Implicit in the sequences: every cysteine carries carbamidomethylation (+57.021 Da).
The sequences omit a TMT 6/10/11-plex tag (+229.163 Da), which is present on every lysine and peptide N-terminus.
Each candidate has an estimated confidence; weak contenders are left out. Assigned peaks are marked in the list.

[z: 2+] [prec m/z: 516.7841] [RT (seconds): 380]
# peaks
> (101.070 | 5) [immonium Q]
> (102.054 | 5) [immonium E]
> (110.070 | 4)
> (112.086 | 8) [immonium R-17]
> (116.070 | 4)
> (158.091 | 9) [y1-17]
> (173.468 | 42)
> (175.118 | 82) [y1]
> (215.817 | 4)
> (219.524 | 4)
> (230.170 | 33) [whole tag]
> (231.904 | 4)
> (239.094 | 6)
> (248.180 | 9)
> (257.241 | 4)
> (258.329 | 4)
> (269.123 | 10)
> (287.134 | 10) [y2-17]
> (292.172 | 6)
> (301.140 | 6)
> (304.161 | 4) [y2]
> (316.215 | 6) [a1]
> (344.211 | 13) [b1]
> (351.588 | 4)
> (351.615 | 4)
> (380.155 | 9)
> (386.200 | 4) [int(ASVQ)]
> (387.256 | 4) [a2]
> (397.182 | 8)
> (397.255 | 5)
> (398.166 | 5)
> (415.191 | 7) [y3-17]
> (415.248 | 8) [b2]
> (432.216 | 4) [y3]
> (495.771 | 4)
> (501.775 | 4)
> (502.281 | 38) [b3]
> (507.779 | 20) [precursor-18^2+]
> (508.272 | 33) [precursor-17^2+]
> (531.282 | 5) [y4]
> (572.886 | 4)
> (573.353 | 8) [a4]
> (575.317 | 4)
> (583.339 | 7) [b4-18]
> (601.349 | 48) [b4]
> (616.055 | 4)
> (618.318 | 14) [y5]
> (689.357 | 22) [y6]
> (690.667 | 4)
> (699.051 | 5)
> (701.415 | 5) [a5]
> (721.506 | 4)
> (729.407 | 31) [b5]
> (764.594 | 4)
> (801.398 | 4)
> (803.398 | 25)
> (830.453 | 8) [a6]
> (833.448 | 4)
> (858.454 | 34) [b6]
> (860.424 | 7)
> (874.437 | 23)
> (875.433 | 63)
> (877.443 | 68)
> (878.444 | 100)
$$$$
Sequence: NASVQER
Estimated probability: 99%
Alternative assignments: none found
Mass error: -2.5 ppm
Backbone bonds with an ion: 6 of 6
From protein: Phosphomannomutase (CTHT_0053830, G0SBJ8)
Position in protein: 147-153
Neutral mass: 1031.554 Da
Residues the ladder does not order: none

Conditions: Sample from Thermochaetoides thermophila. Conditions of this sample: strain: CGMCC 3.17990; material: mycelium; medium: CCM medium; time: 3 days growth; temperature: 30, 50 and 55 °C mixed in one TMT set; fraction: 1. Protein digestion was performed with trypsin. MS2 spectra: HCD, acquired on Q Exactive Plus.